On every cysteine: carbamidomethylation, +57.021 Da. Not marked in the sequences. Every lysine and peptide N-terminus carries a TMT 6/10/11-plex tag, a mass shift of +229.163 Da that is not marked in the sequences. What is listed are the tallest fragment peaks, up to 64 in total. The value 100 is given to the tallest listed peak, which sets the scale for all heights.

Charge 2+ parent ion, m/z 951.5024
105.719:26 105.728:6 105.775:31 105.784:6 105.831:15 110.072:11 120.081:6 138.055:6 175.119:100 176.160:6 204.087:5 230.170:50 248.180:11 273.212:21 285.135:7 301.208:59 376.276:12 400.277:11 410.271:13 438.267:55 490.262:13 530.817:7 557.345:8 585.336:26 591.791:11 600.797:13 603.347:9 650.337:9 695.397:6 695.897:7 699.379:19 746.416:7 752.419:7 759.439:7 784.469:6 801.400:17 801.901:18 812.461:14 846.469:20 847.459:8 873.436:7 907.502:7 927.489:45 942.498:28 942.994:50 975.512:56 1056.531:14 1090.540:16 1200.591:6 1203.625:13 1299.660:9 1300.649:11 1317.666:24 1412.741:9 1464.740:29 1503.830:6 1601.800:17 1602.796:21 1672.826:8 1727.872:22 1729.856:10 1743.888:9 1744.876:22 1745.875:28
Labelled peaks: y1 = 175.119, b1 = 301.208, y9 = 975.512, b2 = 438.267, whole tag = 230.170, prec-NH3(2+) = 942.994, b6 = 927.489, y13 = 1464.740, prec-H2O(2+) = 942.498, b3 = 585.336, y12 = 1317.666, b14 = 1727.872, a1 = 273.212, y14 iso1 = 1602.796, y8 = 846.469, b4 = 699.379, y14(2+) iso1 = 801.901, y14 = 1601.800, y14(2+) = 801.400, y10 = 1090.540, b5 = 812.461, b7 = 1056.531, y11 = 1203.625, a2 = 410.271, b9(2+) = 600.797, y4 = 490.262, imm. H = 110.072, b9-H2O(2+) = 591.791, y12-NH3 = 1300.649, y5 = 603.347, b10 = 1299.660, b11 = 1412.741, b10(2+) = 650.337, a3 = 557.345, y7 = 759.439, int HF = 285.135, b9 = 1200.591, a5 = 784.469, imm. F = 120.081
Best match: AHFNLDESGVLSLDR
Estimated confidence: firm, 99%
Modified residues: only the fixed ones; Formula: C80[13C]4H133N22[15N]O27; Monoisotopic mass: 1900.9846 Da; Intensity explained: 76%; Bond coverage: 12 of 14; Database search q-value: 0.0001; Organism: Rattus norvegicus

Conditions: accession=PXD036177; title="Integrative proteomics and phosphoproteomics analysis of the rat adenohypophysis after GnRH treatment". This one is from Rattus norvegicus. Proteins were subjected to digestion with trypsin. Instrument = Q Exactive HF; fragmentation = HCD.